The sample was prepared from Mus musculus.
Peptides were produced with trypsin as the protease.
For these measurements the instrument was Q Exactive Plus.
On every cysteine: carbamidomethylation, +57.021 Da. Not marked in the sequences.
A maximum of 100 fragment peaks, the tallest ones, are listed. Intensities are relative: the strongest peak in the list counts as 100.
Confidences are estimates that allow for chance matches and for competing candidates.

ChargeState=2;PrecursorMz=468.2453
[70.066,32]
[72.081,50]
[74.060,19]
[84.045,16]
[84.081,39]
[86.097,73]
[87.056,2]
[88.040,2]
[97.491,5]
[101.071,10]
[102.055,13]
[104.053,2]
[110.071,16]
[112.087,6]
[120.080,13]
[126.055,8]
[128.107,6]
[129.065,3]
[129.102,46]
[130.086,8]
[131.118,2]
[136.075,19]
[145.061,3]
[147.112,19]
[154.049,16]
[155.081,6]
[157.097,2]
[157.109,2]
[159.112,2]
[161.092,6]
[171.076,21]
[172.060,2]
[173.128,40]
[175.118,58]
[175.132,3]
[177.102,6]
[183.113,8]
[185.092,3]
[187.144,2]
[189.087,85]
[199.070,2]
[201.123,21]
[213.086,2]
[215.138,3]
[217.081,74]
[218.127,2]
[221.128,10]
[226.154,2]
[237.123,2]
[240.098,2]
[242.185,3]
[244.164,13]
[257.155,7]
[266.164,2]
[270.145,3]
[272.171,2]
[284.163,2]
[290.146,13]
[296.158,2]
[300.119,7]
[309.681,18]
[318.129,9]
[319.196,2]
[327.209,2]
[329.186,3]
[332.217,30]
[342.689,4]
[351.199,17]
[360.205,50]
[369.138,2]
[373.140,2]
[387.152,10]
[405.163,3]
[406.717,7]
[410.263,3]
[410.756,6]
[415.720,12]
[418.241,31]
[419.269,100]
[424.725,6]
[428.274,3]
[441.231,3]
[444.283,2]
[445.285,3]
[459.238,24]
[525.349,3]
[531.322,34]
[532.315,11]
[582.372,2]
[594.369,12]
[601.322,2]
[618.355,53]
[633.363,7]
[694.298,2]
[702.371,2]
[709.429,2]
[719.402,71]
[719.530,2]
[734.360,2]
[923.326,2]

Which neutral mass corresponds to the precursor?
934.476 Da, i.e. (m/z − 1.00728) × 2.

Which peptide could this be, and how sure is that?
SETSIKDR
Estimated confidence: 99%

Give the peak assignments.
a2+	189.087
b2+	217.081
Imm-L/I	86.097
y6+	719.402
y1+	175.118
y5+	618.355
y6++	360.205
internal SI-CO	173.128
Imm-K-NH3	84.081
y4+	531.322
y3+	418.241
parent-H2O++	459.238
internal SI	201.123
Imm-T	74.060
y5++	309.681
y6-H2O++	351.199
Imm-E-H2O	84.045
Imm-E	102.055
y2+	290.146
y7-H2O++	415.720
b4-H2O+	387.152
b3+	318.129
internal SI-H2O	183.113
b3-H2O+	300.119
Imm-R-NH3	112.087
y7++	424.725
internal IK	242.185
b4+	405.163
y4++	266.164
y5-NH3+	601.322
b2-H2O+	199.070
Imm-D	88.040
y6-NH3+	702.371
y1-H2O+	157.109

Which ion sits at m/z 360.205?
At m/z 360.205: y6++, corresponding to the last 6 residues (TSIKDR), charge 2+.

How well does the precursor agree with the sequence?
The error is +4.3 ppm, given a calculated m/z of 468.2433.